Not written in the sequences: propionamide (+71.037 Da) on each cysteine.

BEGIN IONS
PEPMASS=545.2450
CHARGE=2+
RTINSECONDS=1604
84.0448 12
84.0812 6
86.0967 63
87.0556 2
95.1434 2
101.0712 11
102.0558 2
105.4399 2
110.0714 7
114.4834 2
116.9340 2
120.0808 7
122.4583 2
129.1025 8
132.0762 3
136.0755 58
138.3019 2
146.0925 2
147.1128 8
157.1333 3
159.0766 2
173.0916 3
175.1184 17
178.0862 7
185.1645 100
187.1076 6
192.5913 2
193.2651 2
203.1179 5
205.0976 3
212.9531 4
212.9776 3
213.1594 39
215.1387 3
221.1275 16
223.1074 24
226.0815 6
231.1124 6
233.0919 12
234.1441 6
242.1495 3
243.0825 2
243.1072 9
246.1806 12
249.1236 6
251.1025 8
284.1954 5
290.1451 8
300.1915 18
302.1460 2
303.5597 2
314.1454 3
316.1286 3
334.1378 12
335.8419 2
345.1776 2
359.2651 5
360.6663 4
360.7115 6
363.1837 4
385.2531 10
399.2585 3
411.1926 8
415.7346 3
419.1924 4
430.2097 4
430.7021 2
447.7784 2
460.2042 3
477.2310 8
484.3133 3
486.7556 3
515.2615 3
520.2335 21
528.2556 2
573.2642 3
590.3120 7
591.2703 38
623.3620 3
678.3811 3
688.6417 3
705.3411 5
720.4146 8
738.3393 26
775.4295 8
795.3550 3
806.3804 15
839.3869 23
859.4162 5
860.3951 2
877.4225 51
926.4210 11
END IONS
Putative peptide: YSTFATEDR, 0.99
Mods: none | Formula: C47H68N12O18 | Theoretical neutral mass: 1088.4775 Da | Matched intensity: 34% | Bonds covered: 8 of 8 | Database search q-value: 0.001 | Neutral mass: 1088.475 Da | Cleavage: one end was not made by the enzyme | Order not fixed by the main ion series: none
Assigned peaks: 136.0755: imm. Y; 591.2703: y5+; 738.3393: y6+; 223.1074: a2+; 839.3869: y7+; 520.2335: y4+; 175.1184: y1+; 334.1378: b3-H2O+; 84.0448: imm. E-H2O; 233.0919: b2-H2O+; 926.4210: y8+; 290.1451: y2+; 251.1025: b2+; 411.1926: y7-H2O++; 120.0808: imm. F; 419.1924: y3+; 360.6663: y6-H2O++; 573.2642: y5-H2O+; 102.0558: imm. E

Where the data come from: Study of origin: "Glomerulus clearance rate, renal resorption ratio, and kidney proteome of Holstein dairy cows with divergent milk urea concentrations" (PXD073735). Derived from Bos taurus. Sample conditions: strain: German Holstein; material: kidney cortex and medulla; medium: total mixed ration, 15% crude protein. Digestion enzyme: trypsin. The mass spectrometer used for acquisition was Q Exactive HF.